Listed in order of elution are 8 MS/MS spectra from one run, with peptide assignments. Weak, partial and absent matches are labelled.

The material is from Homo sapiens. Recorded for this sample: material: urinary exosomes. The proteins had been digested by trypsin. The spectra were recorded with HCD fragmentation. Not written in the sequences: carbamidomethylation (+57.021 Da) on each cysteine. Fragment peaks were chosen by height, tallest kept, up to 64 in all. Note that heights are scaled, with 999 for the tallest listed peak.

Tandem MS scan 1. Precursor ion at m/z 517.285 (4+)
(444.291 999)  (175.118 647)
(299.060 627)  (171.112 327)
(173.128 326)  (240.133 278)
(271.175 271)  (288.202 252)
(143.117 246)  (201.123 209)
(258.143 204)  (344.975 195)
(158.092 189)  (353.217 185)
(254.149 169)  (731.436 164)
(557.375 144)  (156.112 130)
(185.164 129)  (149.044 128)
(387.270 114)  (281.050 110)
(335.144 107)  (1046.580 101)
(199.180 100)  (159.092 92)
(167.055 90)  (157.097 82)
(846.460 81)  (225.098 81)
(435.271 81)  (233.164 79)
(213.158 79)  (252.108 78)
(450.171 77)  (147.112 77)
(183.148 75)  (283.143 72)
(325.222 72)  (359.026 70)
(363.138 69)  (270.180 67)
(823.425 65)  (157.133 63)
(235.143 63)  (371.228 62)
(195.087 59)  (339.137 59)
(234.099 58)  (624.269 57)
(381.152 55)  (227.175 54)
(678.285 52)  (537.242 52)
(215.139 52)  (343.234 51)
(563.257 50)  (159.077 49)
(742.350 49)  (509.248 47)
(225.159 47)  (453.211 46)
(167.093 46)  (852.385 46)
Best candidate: VASLIGVEGGHSIDSSLGVLR
Estimated probability: 0.99
Next best: none
Protein match: Dipeptidase 1 (DPEP1, P16444)
Taxon: Homo sapiens
Residues the ladder does not order: V1-A2, I5-H11, S12-I13
Peak annotations:
175.118: y1
288.202: y2
387.270: y3
444.291: y4
557.375: y5
731.436: y7
846.460: y8
1046.580: y10
171.112: b2
258.143: b3
371.228: b4
158.092: y1-NH3
271.175: y2-NH3
240.133: b3-H2O
353.217: b4-H2O
143.117: a2
343.234: a4
157.097: int(GV)
159.077: int(AS)
167.093: int(GH-CO)
173.128: int(SL-CO)
185.164: int(VL-CO)
195.087: int(GH)
199.180: int(LI-CO)
201.123: int(SL)
213.158: int(VL)
225.098: int(HS)
227.175: int(LI)
252.108: int(GGH)
270.180: int(IGV)
339.137: int(GGHS)
381.152: int(EGGH)

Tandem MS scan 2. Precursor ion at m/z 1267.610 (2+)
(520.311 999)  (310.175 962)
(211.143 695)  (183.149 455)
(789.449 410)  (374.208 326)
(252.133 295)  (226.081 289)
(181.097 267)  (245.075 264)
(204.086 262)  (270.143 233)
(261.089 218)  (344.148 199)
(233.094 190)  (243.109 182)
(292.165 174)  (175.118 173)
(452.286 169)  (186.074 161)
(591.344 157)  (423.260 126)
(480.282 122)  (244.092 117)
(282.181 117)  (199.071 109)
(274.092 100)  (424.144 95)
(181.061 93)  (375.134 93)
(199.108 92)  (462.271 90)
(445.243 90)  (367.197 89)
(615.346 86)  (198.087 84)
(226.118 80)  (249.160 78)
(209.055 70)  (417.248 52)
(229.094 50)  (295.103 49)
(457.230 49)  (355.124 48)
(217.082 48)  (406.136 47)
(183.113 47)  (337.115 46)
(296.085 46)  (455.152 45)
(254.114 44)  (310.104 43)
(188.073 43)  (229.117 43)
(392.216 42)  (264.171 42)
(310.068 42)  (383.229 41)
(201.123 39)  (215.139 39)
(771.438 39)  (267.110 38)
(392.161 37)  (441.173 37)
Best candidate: MENQSENNDIDEVIIPTAPLYK picked at isotope +1
Estimated probability: 0.90
Next best: none
Protein match: Tumor susceptibility gene 101 protein (TSG101, Q99816)
Taxon: Homo sapiens
Residues the ladder does not order: M1-E2, Q4-I15, P16-T17, Y21-K22
Peak annotations:
310.175: y2
423.260: y3
520.311: y4
591.344: y5
789.449: y7
261.089: b2
375.134: b3
292.165: y2-H2O
771.438: y7-H2O
233.094: a2
252.133: int(PTA-H2O)
270.143: int(PTA)
282.181: int(APL)
367.197: int(PTAP)
374.208: int(PLY)
383.229: int(IPTA)
445.243: int(APLY)
457.230: int(IDEV)
480.282: int(PTAPL)

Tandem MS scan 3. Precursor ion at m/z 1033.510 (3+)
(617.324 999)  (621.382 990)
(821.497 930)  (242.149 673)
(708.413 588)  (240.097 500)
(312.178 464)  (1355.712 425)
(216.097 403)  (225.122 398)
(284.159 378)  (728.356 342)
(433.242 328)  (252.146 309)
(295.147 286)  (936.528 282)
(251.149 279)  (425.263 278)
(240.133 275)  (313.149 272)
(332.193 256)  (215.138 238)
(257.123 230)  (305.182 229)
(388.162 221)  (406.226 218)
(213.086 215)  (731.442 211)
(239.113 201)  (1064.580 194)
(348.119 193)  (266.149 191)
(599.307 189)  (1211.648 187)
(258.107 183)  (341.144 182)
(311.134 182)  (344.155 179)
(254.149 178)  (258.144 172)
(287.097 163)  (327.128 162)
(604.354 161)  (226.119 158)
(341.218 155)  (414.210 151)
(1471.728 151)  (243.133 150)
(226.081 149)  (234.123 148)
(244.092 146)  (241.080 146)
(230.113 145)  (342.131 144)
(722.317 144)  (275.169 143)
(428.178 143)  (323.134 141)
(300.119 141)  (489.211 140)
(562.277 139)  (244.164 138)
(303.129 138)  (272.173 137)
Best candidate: LQETSNWLLSQQQADGSFQDLSPVIHR picked at isotope +1
Estimated probability: 0.50
Next best: LQETSN(deam)WLLSQQQADGSFQDLSPVIHR (confidence 0.15); LQETSNWLLSQQ(deam)QADGSFQDLSPVIHR (confidence 0.10); LQETSNWLLSQQQ(deam)ADGSFQDLSPVIHR (confidence 0.10)
Peak annotations (best match):
312.178: y2
425.263: y3
621.382: y5
708.413: y6
821.497: y7
936.528: y8
1064.580: y9
1211.648: y10
1355.712: y12
242.149: b2
295.147: y2-NH3
604.354: y5-NH3
225.122: b2-NH3
244.092: int(ADG)
266.149: int(SPV-H2O)
284.159: int(SPV)
303.129: int(TSN)
344.155: int(SQQ)
388.162: int(SNW)
414.210: int(NWL)
489.211: int(TSNW)

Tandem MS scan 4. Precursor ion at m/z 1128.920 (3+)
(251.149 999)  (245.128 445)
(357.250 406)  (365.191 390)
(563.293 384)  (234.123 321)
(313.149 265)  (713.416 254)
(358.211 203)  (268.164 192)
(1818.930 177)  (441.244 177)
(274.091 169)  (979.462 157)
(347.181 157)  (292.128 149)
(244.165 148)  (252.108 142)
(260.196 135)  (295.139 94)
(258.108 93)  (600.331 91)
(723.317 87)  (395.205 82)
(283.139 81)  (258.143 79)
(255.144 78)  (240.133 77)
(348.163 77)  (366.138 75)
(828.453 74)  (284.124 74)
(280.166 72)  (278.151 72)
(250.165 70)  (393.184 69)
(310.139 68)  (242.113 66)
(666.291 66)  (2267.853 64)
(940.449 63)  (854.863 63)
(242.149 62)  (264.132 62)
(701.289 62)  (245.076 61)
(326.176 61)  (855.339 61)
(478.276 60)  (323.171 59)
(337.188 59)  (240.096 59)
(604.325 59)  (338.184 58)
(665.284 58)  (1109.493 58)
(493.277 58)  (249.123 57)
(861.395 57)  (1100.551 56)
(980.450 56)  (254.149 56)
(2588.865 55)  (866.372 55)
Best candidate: LHNLNSNWFPAGSKPFIYQEVIDLGGEPIK picked at isotope +1
Estimated probability: 0.80
Next best: LHNLNSNWFPAGSKPFIYQ(deam)EVIDLGGEPIK (confidence 0.10)
Peak annotations (best match):
260.196: y2
357.250: y3
600.331: y6
713.416: y7
828.453: y8
251.149: b2
365.191: b3
478.276: b4
979.462: b8
347.181: b3-H2O
348.163: b3-NH3
284.124: int(GEP)
313.149: int(PAGS)
358.211: int(PFI)
441.244: int(PAGSK)

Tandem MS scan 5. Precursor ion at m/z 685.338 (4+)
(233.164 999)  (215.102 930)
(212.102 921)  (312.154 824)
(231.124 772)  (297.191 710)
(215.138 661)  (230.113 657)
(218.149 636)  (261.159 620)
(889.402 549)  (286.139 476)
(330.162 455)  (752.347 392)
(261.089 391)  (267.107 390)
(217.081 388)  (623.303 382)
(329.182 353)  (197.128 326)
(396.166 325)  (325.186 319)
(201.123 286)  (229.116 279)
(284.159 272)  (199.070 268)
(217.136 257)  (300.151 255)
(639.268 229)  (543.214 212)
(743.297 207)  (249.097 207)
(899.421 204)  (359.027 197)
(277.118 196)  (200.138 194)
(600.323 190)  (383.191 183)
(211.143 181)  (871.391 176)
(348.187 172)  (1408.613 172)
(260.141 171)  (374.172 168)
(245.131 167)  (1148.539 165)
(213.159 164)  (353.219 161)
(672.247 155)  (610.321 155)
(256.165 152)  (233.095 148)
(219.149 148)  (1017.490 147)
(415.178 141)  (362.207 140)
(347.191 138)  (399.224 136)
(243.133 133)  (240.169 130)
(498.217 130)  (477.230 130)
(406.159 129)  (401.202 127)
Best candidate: GATIVDALDTLFIMEMKHEFEEAK
Estimated probability: 0.90
Next best: none
Protein match: Mannosyl-oligosaccharide 1,2-alpha-mannosidase IA (MAN1A1, P33908)
Taxon: Homo sapiens
Residues the ladder does not order: G1-T3, I4-I13, M14-E15, F20-E21, A23-K24
Peak annotations:
218.149: y2
347.191: y3
623.303: y5
312.154: y5++
752.347: y6
889.402: y7
1017.490: y8
1148.539: y9
1408.613: y11
230.113: b3
200.138: y2-H2O
201.123: y2-NH3
329.182: y3-H2O
330.162: y3-NH3
871.391: y7-H2O
212.102: b3-H2O
325.186: b4-H2O
610.321: b7-H2O
286.139: int(VDA)
362.207: int(TLF)
374.172: int(IME)
399.224: int(IVDA)
401.202: int(ALDT)
406.159: int(EFE)
415.178: int(DALD)
477.230: int(DTLF)
543.214: int(HEFE)

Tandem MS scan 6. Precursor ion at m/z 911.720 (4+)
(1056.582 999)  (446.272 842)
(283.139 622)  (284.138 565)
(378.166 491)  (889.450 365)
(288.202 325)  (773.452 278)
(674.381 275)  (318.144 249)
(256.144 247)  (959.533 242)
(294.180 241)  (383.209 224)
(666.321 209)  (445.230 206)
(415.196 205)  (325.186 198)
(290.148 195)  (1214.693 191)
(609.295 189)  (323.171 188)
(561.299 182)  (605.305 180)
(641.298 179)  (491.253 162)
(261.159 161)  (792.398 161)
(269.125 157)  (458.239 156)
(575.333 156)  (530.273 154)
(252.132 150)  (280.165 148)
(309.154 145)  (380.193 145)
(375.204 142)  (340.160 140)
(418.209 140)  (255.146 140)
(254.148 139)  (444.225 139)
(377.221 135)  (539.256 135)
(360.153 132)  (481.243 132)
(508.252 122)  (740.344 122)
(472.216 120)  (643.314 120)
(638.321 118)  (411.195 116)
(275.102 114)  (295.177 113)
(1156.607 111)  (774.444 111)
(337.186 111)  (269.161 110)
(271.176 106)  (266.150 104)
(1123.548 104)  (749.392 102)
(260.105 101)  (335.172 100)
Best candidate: TEFLVQMQGVGNNNDGTLVLGATNIPWVLDSAIR picked at isotope +1
Estimated probability: 0.85
Next best: none
Protein match: Vacuolar protein sorting-associated protein 4A (VPS4A, Q9UN37)
Taxon: Homo sapiens
Residues the ladder does not order: T1-F3, V5-I25, S31-A32, I33-R34
Peak annotations:
288.202: y2
446.272: y4
561.299: y5
674.381: y6
773.452: y7
959.533: y8
1056.582: y9
378.166: b3
491.253: b4
271.176: y2-NH3
360.153: b3-H2O
325.186: int(NIP)
383.209: int(PWV)

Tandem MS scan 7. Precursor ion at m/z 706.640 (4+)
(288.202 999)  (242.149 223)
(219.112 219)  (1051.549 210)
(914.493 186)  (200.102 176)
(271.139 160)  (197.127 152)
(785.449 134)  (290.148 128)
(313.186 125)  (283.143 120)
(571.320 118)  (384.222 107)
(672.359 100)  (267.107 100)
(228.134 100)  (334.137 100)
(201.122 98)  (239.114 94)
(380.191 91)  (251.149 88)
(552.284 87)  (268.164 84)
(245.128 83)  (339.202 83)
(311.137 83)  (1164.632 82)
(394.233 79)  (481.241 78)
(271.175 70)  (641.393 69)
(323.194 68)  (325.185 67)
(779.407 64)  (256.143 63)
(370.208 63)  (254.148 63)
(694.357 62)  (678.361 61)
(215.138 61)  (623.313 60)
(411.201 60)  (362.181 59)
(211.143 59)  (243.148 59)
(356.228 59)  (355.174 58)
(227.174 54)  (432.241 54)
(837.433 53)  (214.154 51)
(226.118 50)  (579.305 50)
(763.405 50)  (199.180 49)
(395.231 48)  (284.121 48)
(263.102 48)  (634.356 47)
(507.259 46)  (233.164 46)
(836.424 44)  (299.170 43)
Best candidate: AAFYVAAQLLGAVAGAALLHEITPADIR picked at isotope +1
Estimated probability: 0.70
Next best: AAFYVAAQ(deam)LLGAVAGAALLHEITPADIR (confidence 0.15)
Protein match: Aquaporin-2 (AQP2, P41181)
Taxon: Homo sapiens
Peak annotations (best match):
288.202: y2
571.320: y5
672.359: y6
785.449: y7
914.493: y8
1051.549: y9
1164.632: y10
290.148: b3
552.284: b5
623.313: b6
694.357: b7
271.175: y2-NH3
384.222: y7-H2O++
200.102: int(AGA)
228.134: int(GAV)
242.149: int(VAA)
271.139: int(AAQ)
284.121: int(PAD)
299.170: int(GAVA)
313.186: int(AQL)
362.181: int(LHE-H2O)
370.208: int(VAAQ)
380.191: int(LHE)
481.241: int(AFYV)

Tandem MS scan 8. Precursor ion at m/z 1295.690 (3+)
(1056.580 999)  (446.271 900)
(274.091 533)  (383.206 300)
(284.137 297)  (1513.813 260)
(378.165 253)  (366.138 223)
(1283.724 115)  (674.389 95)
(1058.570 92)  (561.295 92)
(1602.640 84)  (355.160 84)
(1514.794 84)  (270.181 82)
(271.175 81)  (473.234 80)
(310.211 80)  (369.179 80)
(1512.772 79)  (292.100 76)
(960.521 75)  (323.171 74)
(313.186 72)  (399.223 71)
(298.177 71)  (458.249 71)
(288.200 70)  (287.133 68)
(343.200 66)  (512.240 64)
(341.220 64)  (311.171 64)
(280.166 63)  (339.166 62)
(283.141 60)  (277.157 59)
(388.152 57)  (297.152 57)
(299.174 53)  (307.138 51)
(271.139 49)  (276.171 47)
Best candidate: IKTEFLVQMQGVGNNNDGTLVLGATNIPWVLDSAIR picked at isotope +1
Estimated probability: 0.40
Next best: IKTEFLVQMQGVGNNNDGTLVLGATN(deam)IPWVLDSAIR (confidence 0.10)
Peak annotations (best match):
288.200: y2
446.271: y4
561.295: y5
674.389: y6
1056.580: y9
1283.724: y11
271.175: y2-NH3
270.181: int(VLG)
271.139: int(VGN)
287.133: int(ATN)
341.220: int(LVQ)
378.165: int(TEF)
383.206: int(PWV)